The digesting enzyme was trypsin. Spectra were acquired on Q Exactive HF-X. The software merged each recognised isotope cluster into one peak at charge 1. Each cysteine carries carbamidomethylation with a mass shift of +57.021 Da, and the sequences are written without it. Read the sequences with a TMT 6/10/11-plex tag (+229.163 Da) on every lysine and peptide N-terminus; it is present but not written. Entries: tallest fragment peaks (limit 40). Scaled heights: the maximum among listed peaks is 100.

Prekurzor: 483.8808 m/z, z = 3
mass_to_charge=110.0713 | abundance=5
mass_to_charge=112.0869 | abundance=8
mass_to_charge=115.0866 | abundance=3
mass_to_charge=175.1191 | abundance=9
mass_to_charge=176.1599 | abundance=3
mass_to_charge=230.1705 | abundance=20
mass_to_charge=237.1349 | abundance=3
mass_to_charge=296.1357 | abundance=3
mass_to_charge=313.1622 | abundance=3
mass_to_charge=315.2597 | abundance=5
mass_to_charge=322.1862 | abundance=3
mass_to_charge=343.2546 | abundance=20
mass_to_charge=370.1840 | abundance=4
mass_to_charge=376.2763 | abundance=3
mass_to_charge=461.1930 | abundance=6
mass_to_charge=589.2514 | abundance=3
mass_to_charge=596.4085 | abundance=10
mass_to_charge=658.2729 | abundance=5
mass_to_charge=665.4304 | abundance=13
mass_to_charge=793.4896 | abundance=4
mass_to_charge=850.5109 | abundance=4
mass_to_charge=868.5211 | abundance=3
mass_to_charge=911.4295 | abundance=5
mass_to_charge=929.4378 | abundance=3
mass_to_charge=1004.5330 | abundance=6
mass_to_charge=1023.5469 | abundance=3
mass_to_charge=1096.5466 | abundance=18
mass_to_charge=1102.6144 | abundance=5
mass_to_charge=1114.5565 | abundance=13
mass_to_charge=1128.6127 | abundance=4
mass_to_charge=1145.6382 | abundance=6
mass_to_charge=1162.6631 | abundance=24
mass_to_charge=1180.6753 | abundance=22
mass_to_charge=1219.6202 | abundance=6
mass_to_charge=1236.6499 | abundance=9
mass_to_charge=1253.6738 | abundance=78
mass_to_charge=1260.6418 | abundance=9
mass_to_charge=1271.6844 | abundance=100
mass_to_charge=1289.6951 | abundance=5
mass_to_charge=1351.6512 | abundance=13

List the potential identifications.
IPRS[Phospho]QGCS[Phospho]R
ID confidence: near certain, 99%

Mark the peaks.
112.0869 imm R-NH3 | 175.1191 y1 | 230.1705 intact tag | 315.2597 a1 | 343.2546 b1 | 461.1930 y4-H3PO4 | 589.2514 y5-H3PO4 | 596.4085 b3 | 665.4304 b4-H3PO4 | 793.4896 b5-H3PO4 | 850.5109 b6-H3PO4

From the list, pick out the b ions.
b1 and b3.

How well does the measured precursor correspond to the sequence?
Theoretical m/z 483.8806; mass error +0.4 ppm.